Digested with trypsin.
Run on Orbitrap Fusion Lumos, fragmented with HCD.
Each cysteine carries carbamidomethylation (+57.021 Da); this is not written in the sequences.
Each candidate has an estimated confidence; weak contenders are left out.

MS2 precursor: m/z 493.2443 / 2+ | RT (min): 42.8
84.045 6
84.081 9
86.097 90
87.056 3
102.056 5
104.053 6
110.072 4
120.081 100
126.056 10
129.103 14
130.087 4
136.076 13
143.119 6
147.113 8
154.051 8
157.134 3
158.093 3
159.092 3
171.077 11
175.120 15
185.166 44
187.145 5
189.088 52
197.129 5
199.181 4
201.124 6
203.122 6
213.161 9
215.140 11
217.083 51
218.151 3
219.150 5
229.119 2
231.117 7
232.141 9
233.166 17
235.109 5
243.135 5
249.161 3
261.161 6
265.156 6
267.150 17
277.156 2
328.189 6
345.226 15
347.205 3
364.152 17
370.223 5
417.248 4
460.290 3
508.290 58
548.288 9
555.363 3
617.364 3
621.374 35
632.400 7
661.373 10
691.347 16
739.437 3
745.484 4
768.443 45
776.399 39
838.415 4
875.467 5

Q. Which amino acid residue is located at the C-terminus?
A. Lysine (K).

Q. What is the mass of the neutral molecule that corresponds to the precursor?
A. 984.474 Da, from (m/z − 1.00728) × 2.

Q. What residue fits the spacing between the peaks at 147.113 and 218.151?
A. It works out to 71.038, which fits alanine (A) (residue mass 71.037).

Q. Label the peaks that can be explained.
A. 147.113 is y1 +K, 218.151 is y2 +A, 691.347 is y7, 838.415 is y8 +F, 129.103 is y1-H2O, 130.087 is y1-NH3, 201.124 is y2-NH3, 267.150 is a2, 84.081 is imm. K-NH3, 86.097 is imm. L/I, 104.053 is imm. M, 120.081 is imm. F

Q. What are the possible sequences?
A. FFGGDLMAK
Probability: 95%
Not ruled out: nothing close
Likely interfering peptide: SEFLYLGR (2+, m/z 492.76): 175.120 is y1, 217.083 is b2, 232.141 is y2, 345.226 is y3, 364.152 is b3, 508.290 is y4, 621.374 is y5, 768.443 is y6